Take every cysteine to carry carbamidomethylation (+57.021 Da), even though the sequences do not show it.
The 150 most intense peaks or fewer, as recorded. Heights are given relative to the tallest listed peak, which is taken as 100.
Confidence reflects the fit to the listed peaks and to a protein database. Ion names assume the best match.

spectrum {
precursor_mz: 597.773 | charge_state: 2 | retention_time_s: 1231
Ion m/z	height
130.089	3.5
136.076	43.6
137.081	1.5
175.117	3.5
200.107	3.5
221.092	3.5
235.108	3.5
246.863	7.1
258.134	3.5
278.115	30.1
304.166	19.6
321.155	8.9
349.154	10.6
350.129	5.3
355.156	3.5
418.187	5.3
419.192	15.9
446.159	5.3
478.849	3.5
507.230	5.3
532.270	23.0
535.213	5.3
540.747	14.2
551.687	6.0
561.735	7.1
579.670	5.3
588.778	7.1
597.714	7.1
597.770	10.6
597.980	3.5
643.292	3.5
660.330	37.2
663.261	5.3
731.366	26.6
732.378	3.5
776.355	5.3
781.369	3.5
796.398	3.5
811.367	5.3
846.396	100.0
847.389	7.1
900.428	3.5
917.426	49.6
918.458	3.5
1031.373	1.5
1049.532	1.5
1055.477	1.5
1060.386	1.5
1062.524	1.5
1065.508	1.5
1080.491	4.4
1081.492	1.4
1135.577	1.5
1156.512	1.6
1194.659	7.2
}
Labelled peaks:
175.117: y1
304.166: y2
419.192: y3
532.270: y4
660.330: y5
731.366: y6
846.396: y7
917.426: y8
1080.491: y9
540.747: y9^2+
278.115: b3
349.154: b4
535.213: b6
663.261: b7
776.355: b8
643.292: y5-NH3
446.159: b5-H2O
321.155: a4
588.778: prec-H2O^2+
597.770: prec^2+
221.092: internal-GY
235.108: internal-YA
136.076: imm. Y
137.081: imm. Y M+1
1081.492: y9 M+1
ID: GGYADAQLDER
Est. probability: 99%
Modified residues: none
Molecular formula: C49H75N15O20
Theoretical neutral mass: 1193.5313 Da
Explained intensity: 79%
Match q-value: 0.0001
Measured neutral mass: 1193.531 Da
Order not shown by the fragments: none

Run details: The sample was obtained from Actinidia chinensis. Experimental condition: material: extracellular vesicles from pollen; treatment: germinated pollen; medium: germination medium (10% sucrose, boric acid, calcium nitrate). The protease used was trypsin. The spectra were recorded on TripleTOF 6600.